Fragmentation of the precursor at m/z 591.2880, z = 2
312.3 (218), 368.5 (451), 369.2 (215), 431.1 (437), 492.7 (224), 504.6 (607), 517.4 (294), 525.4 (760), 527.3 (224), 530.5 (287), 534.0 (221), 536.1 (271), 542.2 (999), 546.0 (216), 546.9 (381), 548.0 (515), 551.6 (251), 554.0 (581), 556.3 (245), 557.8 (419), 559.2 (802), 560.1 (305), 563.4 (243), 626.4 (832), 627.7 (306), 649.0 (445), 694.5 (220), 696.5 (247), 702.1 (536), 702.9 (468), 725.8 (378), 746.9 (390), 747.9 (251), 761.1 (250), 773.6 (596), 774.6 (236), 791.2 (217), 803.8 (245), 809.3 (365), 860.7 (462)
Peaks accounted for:
312.3	y2 +HR
525.4	y4 +VN
626.4	y5 +T
773.6	y6 +F
860.7	y7 +S
431.1	y7^2
548.0	y9^2 +SF
556.3	b5
504.6	y8^2 or b9^2
774.6	y6 13C
Peptide candidates:
  SSFSFTVNHR: near certain
Mods: none | Calculated monoisotopic mass: 1180.5625 Da | Precursor error: -0.9 ppm | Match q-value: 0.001 | From protein: 3,4-dihydroxy-2-butanone 4-phosphate synthase (ribB, A0A6C0USU2) | Protein positions: 101-110 | Protein's organism: Haloferax volcanii

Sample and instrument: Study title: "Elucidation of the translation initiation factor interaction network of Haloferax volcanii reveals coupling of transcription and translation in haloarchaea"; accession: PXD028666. Species: Haloferax volcanii. Experimental condition: material: cytoplasmic extract, nickel affinity eluate; extract: His6-tag co-affinity isolation, tryptic digest. The digesting enzyme was trypsin. The measurements used LTQ Orbitrap Velos as the mass spectrometer and CID for fragmentation. Low-resolution MS/MS; allow 0.5 m/z on fragment masses.